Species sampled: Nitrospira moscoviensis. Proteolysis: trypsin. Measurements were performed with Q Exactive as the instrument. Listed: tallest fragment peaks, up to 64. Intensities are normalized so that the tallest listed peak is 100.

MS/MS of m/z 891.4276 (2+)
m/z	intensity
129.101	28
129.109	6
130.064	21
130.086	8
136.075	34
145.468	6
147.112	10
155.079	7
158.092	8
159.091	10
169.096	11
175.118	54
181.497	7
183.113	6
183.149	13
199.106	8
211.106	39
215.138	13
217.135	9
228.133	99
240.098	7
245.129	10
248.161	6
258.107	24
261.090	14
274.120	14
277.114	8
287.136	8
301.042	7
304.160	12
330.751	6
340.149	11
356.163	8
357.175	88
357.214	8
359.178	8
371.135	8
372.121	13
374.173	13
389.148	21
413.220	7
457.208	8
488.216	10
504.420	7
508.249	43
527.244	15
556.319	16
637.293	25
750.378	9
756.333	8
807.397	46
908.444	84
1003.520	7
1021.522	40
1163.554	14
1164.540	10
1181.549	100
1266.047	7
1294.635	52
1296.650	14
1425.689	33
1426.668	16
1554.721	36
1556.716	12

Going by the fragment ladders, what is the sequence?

The neutral mass is 1780.841 Da for the 2+ precursor at m/z 891.4276.

y ions in order from the C-terminus, measured from water plus a proton (19.018):
y1 175.118: +156.100 = R
y2 304.160: +129.042 = E
y4 508.249: +204.089 = perhaps F + G (order unknown)
y5 637.293: +129.044 = E
y6 750.378: +113.085 = L/I
y7 807.397: +57.019 = G
y8 908.444: +101.047 = T
y9 1021.522: +113.078 = L/I
y10 1181.549: +160.027 = C(+57.02)
y11 1294.635: +113.086 = L/I
y12 1425.689: +131.054 = M
y13 1554.721: +129.032 = E
The last y ion falls 227.13 short of MH+, which corresponds to perhaps A + R, or L/I + N, or Q + V (order unknown)

The b-ion series, read from the N-terminus, with a start of 1.007 (one proton):
b2 228.133: +227.126 = perhaps A + R, or L/I + N, or Q + V (order unknown)
b3 357.175: +129.042 = E
b4 488.216: +131.041 = M

What the steps support is [227.126]EMLC[Carbamidomethyl]LTGLE[204.089]ER; they leave the rest open. Mass does not tell L from I, so L stands for either.

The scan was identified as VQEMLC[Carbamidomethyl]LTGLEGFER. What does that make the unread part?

VQ weighs 227.127, for the gap of 227.126.
GF weighs 204.090, for the gap of 204.089.
Its calculated mass is 1780.849 Da, and the precursor gives 1780.841.

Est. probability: 99%
Fragment ions: y1-NH3 158.092, y1 175.118, b2-NH3 211.106, int LT 215.138, int ML-CO 217.135, b2 228.133, int QE-H2O 240.098, int ML 245.129, int QE 258.107, int EM 261.090, int LC[Carbamidomethyl] 274.120, int FE 277.114, y2-NH3 287.136, y2 304.160, b3-NH3 340.149, int EML-H2O 356.163, b3 357.175, int QEM-H2O 371.135, int EML 374.173, int QEM 389.148, b4 488.216, y4 508.249, y5 637.293, y6 750.378, y7 807.397, y8 908.444, y9-H2O 1003.520, y9 1021.522, y10-H2O 1163.554, y10-NH3 1164.540, y10 1181.549, y11 1294.635, y12 1425.689, y13 1554.721